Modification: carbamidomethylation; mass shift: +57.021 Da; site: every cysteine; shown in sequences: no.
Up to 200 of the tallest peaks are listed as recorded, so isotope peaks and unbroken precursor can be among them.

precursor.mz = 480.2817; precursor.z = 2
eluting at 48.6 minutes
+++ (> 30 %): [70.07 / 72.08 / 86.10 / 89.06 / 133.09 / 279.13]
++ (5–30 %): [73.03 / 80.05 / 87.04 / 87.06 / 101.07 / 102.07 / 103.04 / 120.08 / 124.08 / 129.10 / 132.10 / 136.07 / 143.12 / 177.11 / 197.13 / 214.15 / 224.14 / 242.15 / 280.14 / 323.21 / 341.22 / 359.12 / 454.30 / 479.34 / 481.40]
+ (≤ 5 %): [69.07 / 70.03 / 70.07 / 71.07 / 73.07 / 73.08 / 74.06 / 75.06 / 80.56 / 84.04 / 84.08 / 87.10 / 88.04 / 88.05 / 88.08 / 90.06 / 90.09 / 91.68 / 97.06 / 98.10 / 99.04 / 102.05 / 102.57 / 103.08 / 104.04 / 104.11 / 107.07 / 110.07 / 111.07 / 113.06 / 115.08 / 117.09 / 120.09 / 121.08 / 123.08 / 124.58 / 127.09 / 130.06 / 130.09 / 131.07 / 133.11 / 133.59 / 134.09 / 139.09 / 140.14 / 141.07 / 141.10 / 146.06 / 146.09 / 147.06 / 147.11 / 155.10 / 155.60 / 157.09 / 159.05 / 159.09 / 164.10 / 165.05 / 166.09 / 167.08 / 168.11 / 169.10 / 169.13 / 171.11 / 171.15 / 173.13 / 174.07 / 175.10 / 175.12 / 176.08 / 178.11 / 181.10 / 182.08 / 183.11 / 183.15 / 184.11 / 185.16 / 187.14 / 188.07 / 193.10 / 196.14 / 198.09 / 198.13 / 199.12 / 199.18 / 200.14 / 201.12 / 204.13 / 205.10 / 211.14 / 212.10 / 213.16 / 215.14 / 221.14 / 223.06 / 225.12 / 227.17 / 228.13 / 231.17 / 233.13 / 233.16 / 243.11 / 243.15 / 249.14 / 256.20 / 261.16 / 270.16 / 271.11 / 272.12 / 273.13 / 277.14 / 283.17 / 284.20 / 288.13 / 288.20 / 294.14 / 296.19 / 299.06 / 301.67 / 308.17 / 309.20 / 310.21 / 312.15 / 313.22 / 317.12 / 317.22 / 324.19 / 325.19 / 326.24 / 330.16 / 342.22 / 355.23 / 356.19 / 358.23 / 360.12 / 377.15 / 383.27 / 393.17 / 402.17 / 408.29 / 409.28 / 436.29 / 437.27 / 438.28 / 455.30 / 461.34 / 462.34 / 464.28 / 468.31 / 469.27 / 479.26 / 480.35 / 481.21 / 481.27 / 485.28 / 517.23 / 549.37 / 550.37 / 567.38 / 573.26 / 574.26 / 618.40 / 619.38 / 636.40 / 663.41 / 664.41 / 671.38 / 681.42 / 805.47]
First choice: QLVLLNPY (prob. 0.98)
Molecular formula: C46H74N10O12 | Theoretical neutral mass: 958.5488 Da | Bond coverage: 6 of 7 | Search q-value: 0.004 | Termini: one end was not made by the enzyme | Order taken from the database: Q1-L2
Annotated peaks: 70.07 -> imm. P; 71.07 -> imm. P isotope; 72.08 -> imm. V; 73.08 -> imm. V isotope; 84.04 -> imm. Q-NH3; 86.10 -> imm. L/I; 87.06 -> imm. N; 87.10 -> imm. L/I isotope; 101.07 -> a1+; 136.07 -> imm. Y; 182.08 -> y1+; 184.11 -> int NP-CO; 185.16 -> int LV-CO; 199.18 -> int LL-CO; 200.14 -> int LN-CO; 212.10 -> int NP; 213.16 -> int LV; 214.15 -> a2+; 224.14 -> b2-H2O+; 225.12 -> b2-NH3+; 227.17 -> int LL; 228.13 -> int LN; 242.15 -> b2+; 243.15 -> b2+ isotope; 279.13 -> y2+; 280.14 -> y2+ isotope; 313.22 -> a3+; 323.21 -> b3-H2O+; 324.19 -> b3-NH3+; 325.19 -> b3-NH3+ isotope; 326.24 -> int LVL; 341.22 -> b3+; 393.17 -> y3+; 436.29 -> b4-H2O+; 437.27 -> b4-NH3+; 438.28 -> b4-NH3+ isotope; 454.30 -> b4+; 455.30 -> b4+ isotope; 549.37 -> b5-H2O+; 567.38 -> b5+; 663.41 -> b6-H2O+; 664.41 -> b6-NH3+; 681.42 -> b6+

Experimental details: The sample: material: liver. The protein sample was treated with trypsin for digestion. The technique used to fragment the peptides was HCD.